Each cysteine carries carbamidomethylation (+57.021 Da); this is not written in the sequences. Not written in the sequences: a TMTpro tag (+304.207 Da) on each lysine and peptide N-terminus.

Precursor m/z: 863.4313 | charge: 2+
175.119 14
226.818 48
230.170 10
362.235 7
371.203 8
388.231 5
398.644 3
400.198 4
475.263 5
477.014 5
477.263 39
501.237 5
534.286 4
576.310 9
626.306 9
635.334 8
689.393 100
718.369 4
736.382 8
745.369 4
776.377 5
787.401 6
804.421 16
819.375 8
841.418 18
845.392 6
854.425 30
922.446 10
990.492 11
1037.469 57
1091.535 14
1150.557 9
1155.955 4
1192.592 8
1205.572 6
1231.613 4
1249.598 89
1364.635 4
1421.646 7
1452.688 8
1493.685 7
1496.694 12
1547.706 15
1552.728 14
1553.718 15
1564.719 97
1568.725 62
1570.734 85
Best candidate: GDGTTGEDITSNVR
Match confidence: 99%
Close rivals: -
Modified residues: only the fixed ones | Theoretical neutral mass: 1724.8502 Da | Bonds covered: 12 of 13 | Residues the ladder does not order: G6-E7
Assignments: 175.119 (y1), 362.235 (b1), 371.203 (y3-NH3), 388.231 (y3), 475.263 (y4), 477.263 (b2), 534.286 (b3), 576.310 (y5), 635.334 (b4), 689.393 (y6), 718.369 (b5-H2O), 736.382 (b5), 787.401 (y7-NH3), 804.421 (y7), 854.425 (precursor-H2O++), 922.446 (b7), 990.492 (y9), 1037.469 (b8), 1091.535 (y10), 1150.557 (b9), 1192.592 (y11), 1249.598 (y12), 1364.635 (y13), 1452.688 (b12)

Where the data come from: The sample was digested using trypsin. The instrument was Orbitrap Fusion Lumos.